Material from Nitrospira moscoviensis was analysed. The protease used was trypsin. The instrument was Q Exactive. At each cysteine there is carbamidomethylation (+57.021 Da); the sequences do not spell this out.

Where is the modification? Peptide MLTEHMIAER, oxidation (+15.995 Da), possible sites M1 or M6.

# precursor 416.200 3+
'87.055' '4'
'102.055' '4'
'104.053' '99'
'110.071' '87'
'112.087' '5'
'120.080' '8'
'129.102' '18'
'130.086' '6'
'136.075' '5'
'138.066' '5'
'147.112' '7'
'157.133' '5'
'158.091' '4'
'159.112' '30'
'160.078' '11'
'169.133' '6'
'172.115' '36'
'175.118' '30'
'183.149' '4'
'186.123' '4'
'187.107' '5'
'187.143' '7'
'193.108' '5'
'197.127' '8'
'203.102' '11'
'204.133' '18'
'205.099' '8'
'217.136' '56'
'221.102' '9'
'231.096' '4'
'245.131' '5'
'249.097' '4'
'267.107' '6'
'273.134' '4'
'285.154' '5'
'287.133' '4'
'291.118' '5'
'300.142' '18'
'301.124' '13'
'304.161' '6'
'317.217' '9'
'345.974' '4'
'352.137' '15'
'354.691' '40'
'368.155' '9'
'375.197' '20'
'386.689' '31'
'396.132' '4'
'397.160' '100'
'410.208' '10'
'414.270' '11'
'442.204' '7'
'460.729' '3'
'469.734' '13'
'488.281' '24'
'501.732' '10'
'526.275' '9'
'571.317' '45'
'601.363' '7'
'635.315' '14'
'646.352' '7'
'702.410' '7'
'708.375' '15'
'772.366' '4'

y6(2+) at 386.689, y8(2+) at 501.732 and y5 at 635.315 can be matched with the modification on M6, but not with it on M1. The site is M6: MLTEHM[+15.9949]IAER.

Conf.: almost certain
Identified fragments: 102.06 (Imm-E), 104.05 (Imm-M), 110.07 (Imm-H), 112.09 (Imm-R-NH3), 158.09 (y1-NH3), 175.12 (y1), 203.10 (internal TE-CO), 217.14 (a2), 231.10 (internal TE), 245.13 (b2), 249.10 (internal EH-H2O), 267.11 (internal EH), 287.13 (y2-NH3), 304.16 (y2), 354.69 (y6-CH4SO(2+)), 368.16 (internal TEH), 375.20 (y3), 386.69 (y6(2+)), 442.20 (y7-H2O(2+)), 469.73 (y8-CH4SO(2+)), 488.28 (y4), 501.73 (y8(2+)), 571.32 (y5-CH4SO), 635.32 (y5), 708.38 (y6-CH4SO), 772.37 (y6)